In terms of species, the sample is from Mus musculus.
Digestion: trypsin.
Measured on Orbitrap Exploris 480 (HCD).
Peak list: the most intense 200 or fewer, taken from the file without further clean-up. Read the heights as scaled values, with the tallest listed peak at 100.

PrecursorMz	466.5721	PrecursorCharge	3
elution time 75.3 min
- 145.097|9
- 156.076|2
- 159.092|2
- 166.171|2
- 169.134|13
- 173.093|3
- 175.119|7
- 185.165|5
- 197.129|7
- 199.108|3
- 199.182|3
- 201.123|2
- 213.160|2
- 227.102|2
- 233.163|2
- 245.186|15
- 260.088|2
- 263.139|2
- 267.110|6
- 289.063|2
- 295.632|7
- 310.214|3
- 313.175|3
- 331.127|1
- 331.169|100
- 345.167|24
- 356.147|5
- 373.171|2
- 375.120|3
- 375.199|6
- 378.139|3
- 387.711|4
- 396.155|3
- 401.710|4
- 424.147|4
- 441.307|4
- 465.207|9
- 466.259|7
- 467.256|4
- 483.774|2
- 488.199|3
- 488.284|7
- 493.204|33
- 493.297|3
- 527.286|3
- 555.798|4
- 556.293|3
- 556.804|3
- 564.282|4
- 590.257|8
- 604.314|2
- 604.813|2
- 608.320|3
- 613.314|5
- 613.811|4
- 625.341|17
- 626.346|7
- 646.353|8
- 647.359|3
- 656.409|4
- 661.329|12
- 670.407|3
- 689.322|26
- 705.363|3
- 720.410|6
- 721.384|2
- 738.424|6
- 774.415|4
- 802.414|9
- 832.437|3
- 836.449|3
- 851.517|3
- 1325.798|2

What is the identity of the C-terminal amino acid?
Arginine (R).

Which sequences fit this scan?
1) ATDGSDLLHIAER: 99%

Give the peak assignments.
y1	175.119
y3	375.199
y4	488.284
y5	625.341
y5^2	313.175
y6	738.424
y7	851.517
y8^2	483.774
y9^2	527.286
y10^2	555.798
y11^2	613.314
b2	173.093
y5-NH3	608.320
y6-H2O	720.410
y11-H2O^2	604.314
a2	145.097
y11-H2O^2 13C	604.813
y11^2 13C	613.811
y5 13C	626.346

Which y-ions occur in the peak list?
y1, y3, y4, y5, y6, y7, y8, y9, y10 and y11.

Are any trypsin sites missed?
Zero missed sites.

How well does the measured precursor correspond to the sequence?
The error is -0.1 ppm relative to the theoretical m/z of 466.5722.

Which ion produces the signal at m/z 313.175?
At m/z 313.175: y5^2, corresponding to the last 5 residues (HIAER), charge 2+.